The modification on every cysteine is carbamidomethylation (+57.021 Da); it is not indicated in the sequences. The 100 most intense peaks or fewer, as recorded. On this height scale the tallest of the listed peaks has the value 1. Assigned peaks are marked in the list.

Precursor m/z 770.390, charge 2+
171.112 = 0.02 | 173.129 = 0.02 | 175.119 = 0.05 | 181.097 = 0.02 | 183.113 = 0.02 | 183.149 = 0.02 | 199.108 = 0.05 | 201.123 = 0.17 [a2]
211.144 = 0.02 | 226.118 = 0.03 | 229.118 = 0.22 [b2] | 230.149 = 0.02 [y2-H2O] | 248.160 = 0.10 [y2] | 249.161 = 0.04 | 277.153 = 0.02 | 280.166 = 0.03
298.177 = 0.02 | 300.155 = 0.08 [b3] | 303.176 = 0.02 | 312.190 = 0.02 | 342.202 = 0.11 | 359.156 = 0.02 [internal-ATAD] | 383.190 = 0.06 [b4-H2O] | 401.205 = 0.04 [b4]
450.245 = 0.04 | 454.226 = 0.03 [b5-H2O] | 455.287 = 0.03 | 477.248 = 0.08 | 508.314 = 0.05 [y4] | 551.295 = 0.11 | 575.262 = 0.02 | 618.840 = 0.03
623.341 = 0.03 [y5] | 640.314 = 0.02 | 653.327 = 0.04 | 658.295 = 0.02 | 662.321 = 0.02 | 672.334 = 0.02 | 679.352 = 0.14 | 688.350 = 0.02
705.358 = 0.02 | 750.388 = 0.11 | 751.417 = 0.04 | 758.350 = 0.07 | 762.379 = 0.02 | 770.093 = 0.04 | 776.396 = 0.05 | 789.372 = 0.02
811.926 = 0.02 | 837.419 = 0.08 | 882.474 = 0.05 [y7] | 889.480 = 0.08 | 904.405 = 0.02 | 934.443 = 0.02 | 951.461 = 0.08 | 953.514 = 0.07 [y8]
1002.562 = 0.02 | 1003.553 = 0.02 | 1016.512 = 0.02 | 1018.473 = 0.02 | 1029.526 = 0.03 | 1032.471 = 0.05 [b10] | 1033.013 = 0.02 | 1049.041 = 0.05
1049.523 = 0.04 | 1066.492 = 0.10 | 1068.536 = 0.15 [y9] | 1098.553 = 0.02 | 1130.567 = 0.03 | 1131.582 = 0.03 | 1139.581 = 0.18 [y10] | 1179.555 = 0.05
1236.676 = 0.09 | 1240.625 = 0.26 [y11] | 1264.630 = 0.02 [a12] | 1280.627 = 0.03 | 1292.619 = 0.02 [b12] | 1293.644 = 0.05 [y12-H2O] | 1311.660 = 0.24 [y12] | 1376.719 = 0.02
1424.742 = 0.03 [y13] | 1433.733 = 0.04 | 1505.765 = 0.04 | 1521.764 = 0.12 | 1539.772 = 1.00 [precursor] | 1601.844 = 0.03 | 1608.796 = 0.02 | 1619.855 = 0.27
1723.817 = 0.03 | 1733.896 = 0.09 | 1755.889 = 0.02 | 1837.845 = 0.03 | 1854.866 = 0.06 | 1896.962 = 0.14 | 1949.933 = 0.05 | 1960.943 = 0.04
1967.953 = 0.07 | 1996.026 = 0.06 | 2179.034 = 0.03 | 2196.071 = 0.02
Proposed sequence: DLATADAMKDFITK
Reliability: almost certain
Modified residues: none; Molecular formula: C67H110N16O23S; Backbone bonds with an ion: 10 of 13; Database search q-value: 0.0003; Neutral mass: 1538.765 Da; Stretches of unproven order: M8-K9, F11-I12, T13-K14

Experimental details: Sample origin: Nematostella vectensis. The enzyme used for digestion was trypsin. Spectrometer: Q Exactive. Fragments with a clear isotope pattern were recalculated as singly charged ions.